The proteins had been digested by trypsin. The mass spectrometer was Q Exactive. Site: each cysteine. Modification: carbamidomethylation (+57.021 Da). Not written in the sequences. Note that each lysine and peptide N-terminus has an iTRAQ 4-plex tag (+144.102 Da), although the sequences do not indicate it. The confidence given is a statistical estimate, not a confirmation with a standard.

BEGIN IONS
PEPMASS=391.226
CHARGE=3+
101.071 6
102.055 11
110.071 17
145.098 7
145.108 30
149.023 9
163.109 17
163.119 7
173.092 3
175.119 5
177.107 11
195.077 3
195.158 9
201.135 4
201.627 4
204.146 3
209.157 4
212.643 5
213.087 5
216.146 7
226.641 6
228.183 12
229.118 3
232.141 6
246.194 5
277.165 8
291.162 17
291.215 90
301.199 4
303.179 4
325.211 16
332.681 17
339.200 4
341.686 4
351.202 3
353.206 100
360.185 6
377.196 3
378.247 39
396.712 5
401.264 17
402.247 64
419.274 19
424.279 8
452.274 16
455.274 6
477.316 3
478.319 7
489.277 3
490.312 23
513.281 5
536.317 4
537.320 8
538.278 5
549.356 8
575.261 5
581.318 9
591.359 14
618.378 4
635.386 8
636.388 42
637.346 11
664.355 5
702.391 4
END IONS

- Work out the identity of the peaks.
  immonium Q 101.071, immonium E 102.055, immonium H 110.071, internal-TA-CO 145.098, intact tag 145.108, internal-TA 173.092, b2 2+ 177.107, y2-NH3 2+ 201.627, b1 216.146, b3 2+ 226.641, internal-VE 229.118, b4 2+ 291.162, y1 291.215, a2 325.211, b5-H2O 2+ 332.681, b5 2+ 341.686, b2 353.206, y2-H2O 401.264, y2-NH3 402.247, y2 419.274, a3 424.279, b3 452.274, y3 490.312, b4 581.318, y4 591.359, b5-H2O 664.355, y5-H2O 702.391

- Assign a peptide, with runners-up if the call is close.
    AHVETAQK, probability 99%

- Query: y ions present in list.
  y1, y2, y3 and y4.

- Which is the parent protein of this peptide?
  Leucine-rich repeat-containing protein 57 (Lrrc57, Q9D1G5), residues 8 to 15.

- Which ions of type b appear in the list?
  b1, b2, b3, b4 and b5.

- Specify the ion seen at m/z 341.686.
  m/z 341.686 corresponds to b5 2+, i.e. the first 5 residues (AHVET), charge 2+.